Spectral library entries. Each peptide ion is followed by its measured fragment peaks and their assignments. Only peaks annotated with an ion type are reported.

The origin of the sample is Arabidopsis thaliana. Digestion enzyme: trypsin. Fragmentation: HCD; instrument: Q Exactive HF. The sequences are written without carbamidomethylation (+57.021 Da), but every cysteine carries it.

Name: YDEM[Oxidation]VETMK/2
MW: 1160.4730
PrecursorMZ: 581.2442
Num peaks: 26
102.056 3 immonium E
129.103 11 y1-H2O
130.086 5 y1-NH3
136.076 100 immonium Y
147.113 12 y1
245.077 3 int. DE
251.103 24 a2
259.073 5 int. EM[Oxidation]-H2O
277.086 3 int. EM[Oxidation]
278.153 6 y2
279.097 24 b2
379.201 15 y3
392.113 3 int. DEM[Oxidation]
408.138 7 b3
490.233 4 y4-H2O
508.244 13 y4
555.178 3 b4
607.313 15 y5
690.350 5 y6-CH4SO
754.346 8 y6
819.393 10 y7-CH4SO
865.377 4 y7-H2O
883.388 14 y7
934.421 11 y8-CH4SO
980.406 2 y8-H2O
998.418 18 y8
Probability: 99%

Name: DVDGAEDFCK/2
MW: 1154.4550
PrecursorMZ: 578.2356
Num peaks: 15
102.056 3 immonium E
129.102 11 y1-H2O
130.086 9 y1-NH3
147.113 9 y1
187.108 100 a2
215.103 19 b2
244.093 3 int. DGA
307.145 17 y2
330.131 2 b3
454.213 11 y3
569.242 5 y4
698.287 9 y5
769.317 4 y6
826.337 19 y7
941.367 44 y8
Probability: 99%

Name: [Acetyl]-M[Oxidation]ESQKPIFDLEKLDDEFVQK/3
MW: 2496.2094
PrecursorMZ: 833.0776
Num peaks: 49
101.071 15 immonium Q
102.056 4 immonium E
120.081 33 immonium F
129.102 100 y1-H2O
130.087 15 y1-NH3
147.113 38 y1
190.053 92 b1
216.098 7 int. SQ
255.096 15 b2-CH4SO
257.160 37 y2-H2O
258.144 50 y2-NH3
275.171 46 y2
319.096 31 b2
327.130 11 int. ESQ-H2O
342.129 9 b3-CH4SO
345.140 13 int. ESQ
374.240 22 y3
388.119 7 b3-H2O
406.126 16 b3
473.242 14 int. PIFD
507.171 5 int. DDEF
516.174 7 b4-H2O
521.304 15 y4
534.187 10 b4
561.296 30 y9++
625.817 9 y10++
650.352 31 y5
682.362 18 y11++
715.364 8 int. PIFDLE
748.357 8 y6-NH3
765.374 17 y6
809.411 10 b13++
811.745 61 precursor-CH4SO+++
827.072 12 precursor-H2O+++
827.406 20 precursor-NH3+++
866.929 9 b14++
872.414 14 b7
880.403 45 y7
918.475 47 y15++
924.434 15 b15++
982.521 17 y16++
988.959 8 b16++
993.489 56 y8
1090.067 9 y18++
1121.583 23 y9
1134.515 28 b9
1250.619 11 y10
1312.642 8 b11-CH4SO
1376.638 19 b11
Probability: 99%

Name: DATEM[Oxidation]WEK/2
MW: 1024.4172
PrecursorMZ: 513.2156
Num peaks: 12
129.103 18 y1-H2O
130.087 9 y1-NH3
147.113 34 y1
159.077 100 a2
187.072 30 b2
231.097 8 int. TE
462.232 12 y3
609.265 13 y4
674.315 11 y5-CH4SO
738.314 28 y5
775.362 18 y6-CH4SO
839.364 48 y6
Probability: 99%

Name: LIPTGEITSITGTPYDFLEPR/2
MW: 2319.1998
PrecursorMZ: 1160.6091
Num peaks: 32
171.114 3 int. PT-CO
175.119 4 y1
199.107 10 int. PT
199.180 16 a2
227.175 9 b2
255.145 3 y2-NH3
256.130 3 int. PTG
272.171 75 y2
357.174 4 int. TGTP
385.172 60 int. PTGE
401.216 17 y3
498.255 51 int. PTGEI
514.297 3 y4
599.301 28 int. PTGEIT
611.339 25 b6
661.366 26 y5
724.420 11 b7
894.502 8 b9-H2O
912.501 5 b9
1007.566 4 b10-H2O
1025.591 4 b10
1036.510 76 y8
1047.522 60 y19++
1137.554 13 y9
1194.581 54 y10
1277.622 4 y11-H2O
1278.622 4 y11-H2O isotope
1295.629 100 y11
1408.711 22 y12
1495.747 32 y13
1596.786 39 y14
1709.875 15 y15
Probability: 99%